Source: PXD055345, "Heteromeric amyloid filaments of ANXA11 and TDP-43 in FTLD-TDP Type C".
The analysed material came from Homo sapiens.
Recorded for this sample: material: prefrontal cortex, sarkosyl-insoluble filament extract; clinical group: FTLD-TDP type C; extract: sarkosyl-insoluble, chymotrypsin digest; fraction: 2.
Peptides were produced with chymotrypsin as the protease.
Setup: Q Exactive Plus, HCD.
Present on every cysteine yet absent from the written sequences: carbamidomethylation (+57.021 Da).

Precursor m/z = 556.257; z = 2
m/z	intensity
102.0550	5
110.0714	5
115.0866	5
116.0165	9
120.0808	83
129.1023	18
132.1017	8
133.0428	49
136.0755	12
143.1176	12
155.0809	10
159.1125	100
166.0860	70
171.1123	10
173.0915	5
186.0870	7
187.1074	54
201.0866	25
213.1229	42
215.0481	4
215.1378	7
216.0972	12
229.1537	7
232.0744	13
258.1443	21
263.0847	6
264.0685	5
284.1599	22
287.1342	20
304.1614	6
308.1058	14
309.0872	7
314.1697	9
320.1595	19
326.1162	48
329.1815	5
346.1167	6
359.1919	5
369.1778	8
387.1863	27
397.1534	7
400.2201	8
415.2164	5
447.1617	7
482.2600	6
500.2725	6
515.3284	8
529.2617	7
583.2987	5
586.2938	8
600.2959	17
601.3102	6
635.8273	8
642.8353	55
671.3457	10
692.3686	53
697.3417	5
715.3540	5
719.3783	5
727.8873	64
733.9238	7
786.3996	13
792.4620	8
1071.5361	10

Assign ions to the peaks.
102.06 -> Imm-E, 120.08 -> Imm-F, 133.04 -> Imm-C(cam), 143.12 -> internal-VA-CO, 159.11 -> a2, 166.09 -> y1, 171.11 -> internal-VA, 173.09 -> internal-AE-CO, 186.09 -> internal-NA, 187.11 -> b2, 201.09 -> internal-AE, 215.14 -> internal-IT, 216.10 -> internal-TN, 232.07 -> internal-AC, 258.14 -> b3, 287.13 -> internal-TNA, 308.11 -> y2-H2O, 314.17 -> internal-AEI, 326.12 -> y2, 329.18 -> internal-ITN, 346.12 -> internal-NAC, 359.19 -> a4, 369.18 -> b4-H2O, 387.19 -> b4, 397.15 -> y3, 400.22 -> internal-ITNA, 415.22 -> internal-AEIT, 447.16 -> internal-TNAC, 482.26 -> b5-H2O, 500.27 -> b5, 715.35 -> b7, 786.40 -> b8

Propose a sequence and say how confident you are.
1. SVAEITNACF - 0.99

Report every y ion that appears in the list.
y1, y2 and y3.

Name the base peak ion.
Assignment for m/z 159.1125: a2, i.e. the first 2 residues (SV), charge 1+, minus CO.